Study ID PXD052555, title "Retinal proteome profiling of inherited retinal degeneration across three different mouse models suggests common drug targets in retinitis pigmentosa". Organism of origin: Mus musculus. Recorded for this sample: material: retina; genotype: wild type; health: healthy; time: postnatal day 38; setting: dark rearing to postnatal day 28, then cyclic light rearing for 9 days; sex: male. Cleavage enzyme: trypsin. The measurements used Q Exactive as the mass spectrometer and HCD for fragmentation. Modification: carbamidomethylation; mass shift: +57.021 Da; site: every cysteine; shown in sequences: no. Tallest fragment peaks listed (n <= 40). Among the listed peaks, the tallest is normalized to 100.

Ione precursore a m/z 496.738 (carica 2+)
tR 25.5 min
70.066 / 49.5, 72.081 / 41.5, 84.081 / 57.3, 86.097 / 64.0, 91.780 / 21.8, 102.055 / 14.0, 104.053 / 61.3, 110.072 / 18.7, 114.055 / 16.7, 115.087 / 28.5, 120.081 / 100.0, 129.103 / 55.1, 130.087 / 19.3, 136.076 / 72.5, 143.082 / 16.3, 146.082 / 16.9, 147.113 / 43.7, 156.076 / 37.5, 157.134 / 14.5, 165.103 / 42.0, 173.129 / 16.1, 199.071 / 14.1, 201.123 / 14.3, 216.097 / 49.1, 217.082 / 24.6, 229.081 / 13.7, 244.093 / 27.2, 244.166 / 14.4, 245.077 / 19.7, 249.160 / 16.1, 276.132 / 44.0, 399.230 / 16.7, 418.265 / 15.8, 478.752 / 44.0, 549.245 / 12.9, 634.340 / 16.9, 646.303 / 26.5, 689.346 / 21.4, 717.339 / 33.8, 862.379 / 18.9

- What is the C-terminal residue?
  The residue is lysine (K).

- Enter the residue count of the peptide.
  9 residues long.

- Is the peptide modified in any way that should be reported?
  Negative.

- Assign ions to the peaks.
  imm P (70.066), imm K-NH3 (84.081), imm E (102.055), imm F (120.081), y1-H2O+ (129.103), y1-NH3+ (130.087), y1+ (147.113), b2+ (276.132), y5+ (549.245), y6+ (646.303), y7+ (717.339)

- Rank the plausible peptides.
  {"FQAPSGEEK": "almost certain, 99%"}

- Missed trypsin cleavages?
  None present.

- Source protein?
  Pleckstrin homology domain-containing family O member 2 (Plekho2, Q8K124), residues 100 to 108.